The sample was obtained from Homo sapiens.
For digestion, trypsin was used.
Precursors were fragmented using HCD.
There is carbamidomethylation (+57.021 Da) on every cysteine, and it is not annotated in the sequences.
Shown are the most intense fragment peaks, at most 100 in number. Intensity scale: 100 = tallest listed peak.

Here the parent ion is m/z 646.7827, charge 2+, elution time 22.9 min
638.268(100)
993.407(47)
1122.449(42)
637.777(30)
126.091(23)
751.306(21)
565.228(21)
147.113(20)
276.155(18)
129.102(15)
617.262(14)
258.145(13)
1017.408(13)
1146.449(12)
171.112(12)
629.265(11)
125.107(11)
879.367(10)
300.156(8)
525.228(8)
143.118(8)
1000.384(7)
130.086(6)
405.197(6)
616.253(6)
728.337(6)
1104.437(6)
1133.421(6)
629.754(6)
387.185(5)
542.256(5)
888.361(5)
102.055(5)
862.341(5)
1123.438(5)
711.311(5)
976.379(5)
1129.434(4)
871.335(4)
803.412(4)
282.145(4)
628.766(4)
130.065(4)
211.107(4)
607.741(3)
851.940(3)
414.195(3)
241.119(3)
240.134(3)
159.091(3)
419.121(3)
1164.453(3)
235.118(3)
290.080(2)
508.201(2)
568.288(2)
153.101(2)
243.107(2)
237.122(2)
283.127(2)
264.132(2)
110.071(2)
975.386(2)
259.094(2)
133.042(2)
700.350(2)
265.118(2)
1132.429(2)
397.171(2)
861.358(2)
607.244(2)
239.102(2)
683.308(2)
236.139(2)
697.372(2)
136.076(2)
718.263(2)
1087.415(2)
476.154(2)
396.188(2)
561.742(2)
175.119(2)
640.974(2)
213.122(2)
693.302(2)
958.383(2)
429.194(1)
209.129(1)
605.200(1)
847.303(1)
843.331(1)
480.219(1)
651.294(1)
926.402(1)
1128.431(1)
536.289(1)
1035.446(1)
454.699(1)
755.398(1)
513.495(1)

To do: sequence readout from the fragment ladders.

In neutral form, the 2+ precursor at m/z 646.7827 has a mass of 1291.551 Da.

Stepping through the y ions from the C-terminus, beginning from water plus a proton (19.018):
y1 147.113: +128.095 = K
y2 276.155: +129.042 = E
y3 405.197: +129.042 = E
y4 565.228: +160.031 = C(+57.02)
y5 751.306: +186.078 = W
y6 879.367: +128.061 = Q
y7 993.407: +114.040 = N
y8 1122.449: +129.042 = E
Last y ion to MH+: 170.11 = a gap that fits A + V, or G + L/I (order open)

b series, N-terminal end first, starting from the mass of a proton (1.007):
b? 171.112: +170.105 = a gap that fits A + V, or G + L/I (order open)
b? 300.156: +129.044 = E
b? 414.195: +114.039 = N
b? 542.256: +128.061 = Q
b? 728.337: +186.081 = W
b? 888.361: +160.024 = C(+57.02)
b? 1017.408: +129.047 = E
b? 1146.449: +129.041 = E
Delta (MH+ - H2O - last b): 128.10 = K

Partial sequence: [170.105]ENQWCEEK.

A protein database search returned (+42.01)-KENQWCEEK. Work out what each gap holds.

170.105 = (+42.01)-K (calculated 170.106)
Peptide mass: 1291.550 Da (calculated).

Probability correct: 0.99
Annotation:
| m/z | ion |
|---|---|
| 638.268 | prec-NH3 2+ |
| 993.407 | y7 |
| 1122.449 | y8 |
| 637.777 | prec-H2O 2+ |
| 751.306 | y5 |
| 565.228 | y4 |
| 147.113 | y1 |
| 276.155 | y2 |
| 129.102 | y1-H2O |
| 258.145 | y2-H2O |
| 1017.408 | b7 |
| 1146.449 | b8 |
| 171.112 | b1 |
| 879.367 | y6 |
| 300.156 | b2 |
| 525.228 | b4-NH3 |
| 143.118 | a1 |
| 1000.384 | b7-NH3 |
| 130.086 | y1-NH3 |
| 405.197 | y3 |
| 728.337 | b5 |
| 1104.437 | y8-H2O |
| 387.185 | y3-H2O |
| 542.256 | b4 |
| 888.361 | b6 |
| 102.055 | imm E |
| 862.341 | y6-NH3 |
| 711.311 | b5-NH3 |
| 976.379 | y7-NH3 |
| 1129.434 | b8-NH3 |
| 871.335 | b6-NH3 |
| 282.145 | b2-H2O |
| 414.195 | b3 |
| 159.091 | imm W |
| 419.121 | internal-CEE |
| 290.080 | internal-CE |
| 243.107 | internal-NQ |
| 283.127 | b2-NH3 |
| 259.094 | internal-EE |
| 133.042 | imm C(cam) |
| 397.171 | b3-NH3 |
| 861.358 | y6-H2O |
| 396.188 | b3-H2O |
| 605.200 | internal-WCEE |
| 1128.431 | b8-H2O |